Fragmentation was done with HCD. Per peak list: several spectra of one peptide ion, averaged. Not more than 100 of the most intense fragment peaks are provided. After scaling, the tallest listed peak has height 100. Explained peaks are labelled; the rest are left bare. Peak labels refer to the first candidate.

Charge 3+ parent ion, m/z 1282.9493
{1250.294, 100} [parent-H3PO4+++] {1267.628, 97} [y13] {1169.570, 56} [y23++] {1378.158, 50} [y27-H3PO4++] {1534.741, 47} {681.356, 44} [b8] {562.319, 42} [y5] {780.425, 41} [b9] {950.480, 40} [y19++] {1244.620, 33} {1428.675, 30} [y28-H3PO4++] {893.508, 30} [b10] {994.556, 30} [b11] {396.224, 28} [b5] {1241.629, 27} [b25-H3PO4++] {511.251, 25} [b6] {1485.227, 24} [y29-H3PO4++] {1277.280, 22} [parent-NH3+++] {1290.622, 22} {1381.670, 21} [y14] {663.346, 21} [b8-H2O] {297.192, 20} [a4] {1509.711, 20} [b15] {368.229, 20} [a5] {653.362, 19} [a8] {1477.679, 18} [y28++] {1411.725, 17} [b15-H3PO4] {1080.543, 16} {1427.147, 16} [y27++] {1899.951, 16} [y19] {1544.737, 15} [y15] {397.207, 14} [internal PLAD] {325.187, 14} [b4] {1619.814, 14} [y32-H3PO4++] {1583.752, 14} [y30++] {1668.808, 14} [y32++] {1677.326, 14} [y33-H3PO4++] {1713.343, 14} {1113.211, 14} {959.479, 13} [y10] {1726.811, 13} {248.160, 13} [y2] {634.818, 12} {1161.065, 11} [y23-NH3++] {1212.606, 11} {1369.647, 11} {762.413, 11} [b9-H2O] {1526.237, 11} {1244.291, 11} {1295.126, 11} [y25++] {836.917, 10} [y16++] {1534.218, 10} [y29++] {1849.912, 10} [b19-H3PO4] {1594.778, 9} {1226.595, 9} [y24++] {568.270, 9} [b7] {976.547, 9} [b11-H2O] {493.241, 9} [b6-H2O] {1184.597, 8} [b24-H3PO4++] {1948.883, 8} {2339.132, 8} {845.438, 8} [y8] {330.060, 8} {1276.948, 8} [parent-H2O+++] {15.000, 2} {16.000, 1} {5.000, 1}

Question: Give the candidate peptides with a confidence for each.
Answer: GGPLADGIVITPS(+79.97)HNPPEDGGIKYNPPNGGPADTNVTK, 0.99

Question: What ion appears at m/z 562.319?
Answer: m/z 562.319 = y5; the last 5 residues (TNVTK), charge 1+.

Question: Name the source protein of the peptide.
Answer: Phosphoglucomutase (pgm, P36938), residues 134 to 171.

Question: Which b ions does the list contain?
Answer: b4, b5, b6, b7, b8, b9, b10, b11 and b15.

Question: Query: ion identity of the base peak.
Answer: The peak at m/z 1250.294 comes from parent-H3PO4+++, that is, the whole peptide after loss of phosphoric acid.